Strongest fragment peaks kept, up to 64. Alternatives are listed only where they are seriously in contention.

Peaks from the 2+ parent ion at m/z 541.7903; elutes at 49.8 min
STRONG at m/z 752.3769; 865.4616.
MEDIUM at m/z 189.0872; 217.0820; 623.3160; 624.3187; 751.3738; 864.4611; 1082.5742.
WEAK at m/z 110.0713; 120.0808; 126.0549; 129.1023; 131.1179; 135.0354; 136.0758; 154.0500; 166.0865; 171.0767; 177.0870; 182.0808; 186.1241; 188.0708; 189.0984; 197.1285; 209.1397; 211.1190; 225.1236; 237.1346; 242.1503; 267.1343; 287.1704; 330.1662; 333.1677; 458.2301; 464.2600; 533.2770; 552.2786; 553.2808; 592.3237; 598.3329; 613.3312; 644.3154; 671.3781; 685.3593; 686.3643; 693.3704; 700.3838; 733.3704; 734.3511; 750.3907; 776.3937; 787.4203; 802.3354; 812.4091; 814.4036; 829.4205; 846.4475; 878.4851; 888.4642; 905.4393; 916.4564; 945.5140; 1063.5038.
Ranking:
* HVNIQTGKW 0.90
Modifications: none | Formula: C49H75N15O13 | Theoretical neutral mass: 1081.5669 Da | Share of listed intensity explained: 15% | Cleavages seen: 7 of 8 | From protein: Amyloid beta precursor like protein 2 (APLP2, Q06481) | Protein's organism: Homo sapiens
Fragment assignments:
1082.5742 prec
846.4475 y7
209.1397 a2
237.1346 b2
110.0713 imm H
750.3907 b7
829.4205 y7-17
945.5140 y8
592.3237 b5
733.3704 b7-17
333.1677 b3-18
878.4851 b8
693.3704 b6
464.2600 b4
533.2770 prec-17^2
Probably co-isolated: SELQARETF [z=2] - y1 166.0865, b2 217.0820, y2 267.1343, b3 330.1662, y4 552.2786, y5 623.3160, b6 685.3593, y6 751.3738, b7 814.4036, y7 864.4611

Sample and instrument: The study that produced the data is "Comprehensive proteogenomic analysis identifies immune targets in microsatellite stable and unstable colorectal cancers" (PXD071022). Sample species: Homo sapiens. Conditions of this sample: material: primary tumor tissue (large intestine); clinical group: colorectal adenocarcinoma; extract: HLA class I peptides (W6/32 immunoprecipitation). Digestion enzyme: none used. The peptides were measured on Orbitrap Ascend.